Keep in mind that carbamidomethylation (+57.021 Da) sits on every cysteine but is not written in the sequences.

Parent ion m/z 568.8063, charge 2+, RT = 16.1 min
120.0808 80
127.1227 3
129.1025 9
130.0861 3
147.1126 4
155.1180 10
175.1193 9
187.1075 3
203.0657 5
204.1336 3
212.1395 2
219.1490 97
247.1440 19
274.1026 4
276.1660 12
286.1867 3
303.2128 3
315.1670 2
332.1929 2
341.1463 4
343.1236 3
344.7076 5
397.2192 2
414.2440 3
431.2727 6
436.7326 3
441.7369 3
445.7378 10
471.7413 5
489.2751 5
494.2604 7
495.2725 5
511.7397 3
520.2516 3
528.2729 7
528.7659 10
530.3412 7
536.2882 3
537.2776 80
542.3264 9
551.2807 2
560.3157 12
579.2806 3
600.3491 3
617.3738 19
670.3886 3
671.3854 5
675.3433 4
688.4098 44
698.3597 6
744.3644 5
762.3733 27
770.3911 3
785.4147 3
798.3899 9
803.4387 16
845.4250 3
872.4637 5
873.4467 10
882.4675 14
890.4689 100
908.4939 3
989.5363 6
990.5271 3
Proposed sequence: FVSDASVQRK (almost certain, 99%)
Formula: C49H81N15O16; Calculated monoisotopic mass: 1135.5986 Da; Cleavages seen: 9 of 9; Measured neutral mass: 1135.598 Da; Stretches of unproven order: none
Assigned peaks:
120.0808 80 immonium F
127.1227 3 unknown
129.1025 9 y1-H2O
130.0861 3 y1-NH3
147.1126 4 y1
155.1180 10 unknown
175.1193 9 unknown
187.1075 3 int VS
203.0657 5 int SD
204.1336 3 unknown
212.1395 2 unknown
219.1490 97 a2
247.1440 19 b2
274.1026 4 int SDA
276.1660 12 unknown
286.1867 3 y2-NH3
303.2128 3 y2
315.1670 2 int SVQ
332.1929 2 unknown
341.1463 4 unknown
343.1236 3 unknown
344.7076 5 y6 2+
397.2192 2 unknown
414.2440 3 y3-NH3
431.2727 6 y3
436.7326 3 y8-H2O 2+
441.7369 3 unknown
445.7378 10 y8 2+
471.7413 5 unknown
489.2751 5 unknown
494.2604 7 unknown
495.2725 5 y9 2+
511.7397 3 unknown
520.2516 3 unknown
528.2729 7 unknown
528.7659 10 unknown
530.3412 7 y4
536.2882 3 unknown
537.2776 80 unknown
542.3264 9 unknown
551.2807 2 unknown
560.3157 12 unknown
579.2806 3 unknown
600.3491 3 y5-NH3
617.3738 19 y5
670.3886 3 unknown
671.3854 5 y6-NH3
675.3433 4 unknown
688.4098 44 y6
698.3597 6 unknown
744.3644 5 unknown
762.3733 27 unknown
770.3911 3 unknown
785.4147 3 unknown
798.3899 9 unknown
803.4387 16 y7
845.4250 3 unknown
872.4637 5 y8-H2O
873.4467 10 y8-NH3
882.4675 14 unknown
890.4689 100 y8
908.4939 3 unknown
989.5363 6 y9
990.5271 3 unknown

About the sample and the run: Conditions of this sample: run type: standard. MS/MS fragmentation: HCD. Material: synthetic peptides.